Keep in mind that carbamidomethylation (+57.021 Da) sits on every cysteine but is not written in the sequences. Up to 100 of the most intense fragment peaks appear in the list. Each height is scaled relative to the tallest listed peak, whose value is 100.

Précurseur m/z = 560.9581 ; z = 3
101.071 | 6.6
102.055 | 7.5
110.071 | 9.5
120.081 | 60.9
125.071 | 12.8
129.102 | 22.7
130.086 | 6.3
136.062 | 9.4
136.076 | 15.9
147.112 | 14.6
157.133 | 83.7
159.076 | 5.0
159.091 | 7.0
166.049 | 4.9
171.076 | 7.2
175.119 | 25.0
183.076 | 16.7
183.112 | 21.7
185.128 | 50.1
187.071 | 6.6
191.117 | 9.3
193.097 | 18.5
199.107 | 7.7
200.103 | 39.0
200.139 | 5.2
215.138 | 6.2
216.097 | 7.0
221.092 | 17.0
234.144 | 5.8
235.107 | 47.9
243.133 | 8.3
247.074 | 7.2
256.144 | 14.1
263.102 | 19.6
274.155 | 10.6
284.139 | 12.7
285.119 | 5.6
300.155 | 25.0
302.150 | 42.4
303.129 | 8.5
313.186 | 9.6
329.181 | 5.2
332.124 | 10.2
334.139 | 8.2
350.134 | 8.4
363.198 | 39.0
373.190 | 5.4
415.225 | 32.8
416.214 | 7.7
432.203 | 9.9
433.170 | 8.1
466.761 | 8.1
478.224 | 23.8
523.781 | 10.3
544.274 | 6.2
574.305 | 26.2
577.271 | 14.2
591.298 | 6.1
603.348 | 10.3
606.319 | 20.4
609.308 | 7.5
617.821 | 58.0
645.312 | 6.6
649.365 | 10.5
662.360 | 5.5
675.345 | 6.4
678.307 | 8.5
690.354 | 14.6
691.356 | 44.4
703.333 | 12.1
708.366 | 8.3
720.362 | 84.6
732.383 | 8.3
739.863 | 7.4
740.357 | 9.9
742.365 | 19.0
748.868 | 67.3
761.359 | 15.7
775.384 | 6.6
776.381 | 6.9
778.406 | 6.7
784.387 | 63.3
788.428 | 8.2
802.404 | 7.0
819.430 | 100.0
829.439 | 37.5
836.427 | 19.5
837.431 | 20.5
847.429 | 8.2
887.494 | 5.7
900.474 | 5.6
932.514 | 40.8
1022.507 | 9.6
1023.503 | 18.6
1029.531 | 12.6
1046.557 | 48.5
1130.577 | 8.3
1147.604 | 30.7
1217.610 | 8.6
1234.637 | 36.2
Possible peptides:
- IADFSTNLVNKDSTR | confident, 99%
Calculated mass: 1679.8479 Da; Matched intensity: 62%; Bond coverage: 13 of 14; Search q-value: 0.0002; Taxon: Homo sapiens; Order taken from the database: S13-T14
Marked peaks: 120.08 is immonium F, 157.13 is a2, 159.08 is int. AD-28, 175.12 is y1, 185.13 is b2, 187.07 is int. AD, 216.10 is int. TN, 235.11 is int. FS, 263.10 is int. DF, 285.12 is int. STN-18, 300.16 is b3, 303.13 is int. STN, 329.18 is int. TNL, 332.12 is int. DFS-18, 334.14 is int. ADF, 350.13 is int. DFS, 363.20 is y3, 416.21 is int. STNL, 466.76 is y8^2, 478.22 is y4, 523.78 is y9^2, 574.31 is y10^2, 606.32 is y5, 609.31 is y11-17^2, 617.82 is y11^2, 691.36 is y12^2, 703.33 is y6-17, 720.36 is y6, 739.86 is y13-18^2, 740.36 is y13-17^2, 748.87 is y13^2, 775.38 is y14-18^2, 784.39 is y14^2, 802.40 is y7-17, 819.43 is y7, 932.51 is y8, 1029.53 is y9-17, 1046.56 is y9, 1130.58 is y10-17, 1147.60 is y10, 1217.61 is y11-17, 1234.64 is y11

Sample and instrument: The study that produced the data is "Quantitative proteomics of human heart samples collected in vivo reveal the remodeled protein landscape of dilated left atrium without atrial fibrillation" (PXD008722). Sample origin: Homo sapiens. Sample conditions: material: right atrium biopsy; clinical group: mitral valve regurgitation; fraction: 9. Digestion protease: trypsin. Acquired on Q Exactive with HCD.